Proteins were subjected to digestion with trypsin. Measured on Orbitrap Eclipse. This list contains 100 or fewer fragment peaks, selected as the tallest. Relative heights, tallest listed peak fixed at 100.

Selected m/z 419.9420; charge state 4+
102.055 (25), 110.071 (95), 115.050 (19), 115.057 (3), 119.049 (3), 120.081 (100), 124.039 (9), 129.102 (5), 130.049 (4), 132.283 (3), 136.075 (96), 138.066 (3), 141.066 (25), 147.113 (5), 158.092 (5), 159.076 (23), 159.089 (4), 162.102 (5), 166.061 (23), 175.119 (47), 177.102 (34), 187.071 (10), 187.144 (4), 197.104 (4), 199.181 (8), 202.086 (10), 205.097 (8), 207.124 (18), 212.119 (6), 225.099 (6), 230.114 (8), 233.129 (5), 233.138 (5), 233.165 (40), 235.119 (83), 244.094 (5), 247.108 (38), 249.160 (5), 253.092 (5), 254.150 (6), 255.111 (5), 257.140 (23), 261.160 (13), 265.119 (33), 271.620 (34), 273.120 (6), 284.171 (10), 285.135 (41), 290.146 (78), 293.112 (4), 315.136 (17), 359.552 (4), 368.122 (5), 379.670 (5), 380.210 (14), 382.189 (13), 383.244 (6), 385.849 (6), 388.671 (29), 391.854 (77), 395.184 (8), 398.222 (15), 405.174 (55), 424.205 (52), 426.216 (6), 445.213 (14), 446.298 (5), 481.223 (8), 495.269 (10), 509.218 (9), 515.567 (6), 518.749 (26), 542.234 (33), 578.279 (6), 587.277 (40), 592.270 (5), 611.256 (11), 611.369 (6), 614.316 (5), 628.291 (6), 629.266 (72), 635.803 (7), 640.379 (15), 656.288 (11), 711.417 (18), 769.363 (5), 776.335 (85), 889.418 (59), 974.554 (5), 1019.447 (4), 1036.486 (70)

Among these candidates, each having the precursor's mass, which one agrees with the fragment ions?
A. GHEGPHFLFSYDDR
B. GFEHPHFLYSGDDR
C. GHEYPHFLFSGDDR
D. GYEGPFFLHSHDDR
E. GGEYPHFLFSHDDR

Pick E, GGEYPHFLFSHDDR. The number of matched b and y ions is 3 for A, 4 for B, 3 for C, 11 for D and 19 for E.

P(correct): 0.99
Ions assigned: 102.055 is imm E, 110.071 is imm H, 115.050 is b2, 120.081 is imm F, 136.075 is imm Y, 158.092 is y1-NH3, 159.076 is int GE-CO, 175.119 is y1, 187.071 is int GE, 197.104 is int SH-CO, 207.124 is int PH-CO, 225.099 is int SH, 233.165 is int FL-CO, 235.119 is int PH, 244.094 is b3, 253.092 is int HD, 257.140 is int HF-CO, 261.160 is int FL, 265.119 is int EY-CO, 271.620 is y4²⁺, 273.120 is y2-NH3, 285.135 is int HF, 290.146 is y2, 293.112 is int EY, 315.136 is y5²⁺, 368.122 is int HDD, 379.670 is y6-H2O²⁺, 382.189 is int PHF, 388.671 is y6²⁺, 391.854 is y9³⁺, 398.222 is int HFL, 405.174 is y3, 424.205 is y10³⁺, 445.213 is y7²⁺, 495.269 is int PHFL, 518.749 is y8²⁺, 542.234 is y4, 587.277 is y9²⁺, 611.256 is y5-H2O, 629.266 is y5, 635.803 is y10²⁺, 776.335 is y6, 889.418 is y7, 1036.486 is y8